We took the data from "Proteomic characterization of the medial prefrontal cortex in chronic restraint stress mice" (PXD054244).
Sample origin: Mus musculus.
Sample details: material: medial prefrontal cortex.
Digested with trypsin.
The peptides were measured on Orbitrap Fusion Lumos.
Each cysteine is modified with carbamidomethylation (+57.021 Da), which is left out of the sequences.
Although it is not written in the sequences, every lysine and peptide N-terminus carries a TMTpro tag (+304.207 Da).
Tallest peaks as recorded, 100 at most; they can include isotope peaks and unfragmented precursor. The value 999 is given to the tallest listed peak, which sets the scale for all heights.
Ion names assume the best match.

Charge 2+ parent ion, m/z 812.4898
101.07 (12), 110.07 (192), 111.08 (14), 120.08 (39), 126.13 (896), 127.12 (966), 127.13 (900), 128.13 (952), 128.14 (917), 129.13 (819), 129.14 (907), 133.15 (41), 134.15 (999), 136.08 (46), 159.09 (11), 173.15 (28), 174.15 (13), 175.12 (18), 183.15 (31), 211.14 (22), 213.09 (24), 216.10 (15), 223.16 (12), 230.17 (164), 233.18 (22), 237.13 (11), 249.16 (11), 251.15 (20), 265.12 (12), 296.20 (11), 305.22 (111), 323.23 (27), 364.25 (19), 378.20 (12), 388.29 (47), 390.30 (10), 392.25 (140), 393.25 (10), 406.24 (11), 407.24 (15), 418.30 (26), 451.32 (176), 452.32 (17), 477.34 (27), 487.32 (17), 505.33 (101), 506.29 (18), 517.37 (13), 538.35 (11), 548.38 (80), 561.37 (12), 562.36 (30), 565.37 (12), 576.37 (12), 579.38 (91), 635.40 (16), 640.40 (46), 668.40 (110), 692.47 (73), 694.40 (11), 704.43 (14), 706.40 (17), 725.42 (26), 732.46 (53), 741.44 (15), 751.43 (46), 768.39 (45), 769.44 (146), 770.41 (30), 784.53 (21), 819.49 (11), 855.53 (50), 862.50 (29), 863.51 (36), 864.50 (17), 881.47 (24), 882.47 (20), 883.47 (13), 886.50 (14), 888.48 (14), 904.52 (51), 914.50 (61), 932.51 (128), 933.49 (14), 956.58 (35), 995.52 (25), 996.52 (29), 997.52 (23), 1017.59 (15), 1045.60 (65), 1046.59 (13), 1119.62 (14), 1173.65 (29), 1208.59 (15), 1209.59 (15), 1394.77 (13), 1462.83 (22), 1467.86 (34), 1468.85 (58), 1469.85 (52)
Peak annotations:
  101.07 immonium Q
  126.13 tag reporter
  127.12 tag reporter
  127.13 tag reporter
  128.13 tag reporter
  128.14 tag reporter
  129.13 tag reporter
  129.14 tag reporter
  133.15 tag reporter
  134.15 tag reporter
  136.08 immonium Y
  237.13 internal-YT-CO
  265.12 internal-YT
  305.22 intact tag
  378.20 internal-LYT
  392.25 b1
  393.25 b1 iso1
  451.32 y1
  477.34 a2
  487.32 b2-H2O
  505.33 b2
  561.37 y2-H2O
  562.36 y2-NH3
  579.38 y2
  640.40 a3
  668.40 b3
  692.47 y3
  751.43 b4-H2O
  769.44 b4
  855.53 y4
  904.52 a5
  914.50 b5-H2O
  932.51 b5
  956.58 y5
  1045.60 b6
  1046.59 b6 iso1
  1173.65 b7
Proposed sequence: SLYTYIQK
Probability: 99%
Modified residues: only the fixed ones | Calculated mass: 1622.9529 Da | Matched intensity: 84% | Bonds covered: 7 of 7 | Source protein: Receptor-type tyrosine-protein phosphatase S (Ptprs, B0V2N1) | Taxon: Mus musculus | Neutral mass: 1622.965 Da | Residues whose order the peaks leave open: none
Likely co-fragmented peptide: SNFDLNPDLHLPAENK/3 at m/z 811.45, with b2 506.29, y2 565.37, y3 694.40, b4 768.39, y5 862.50, b5 881.47, b6 995.52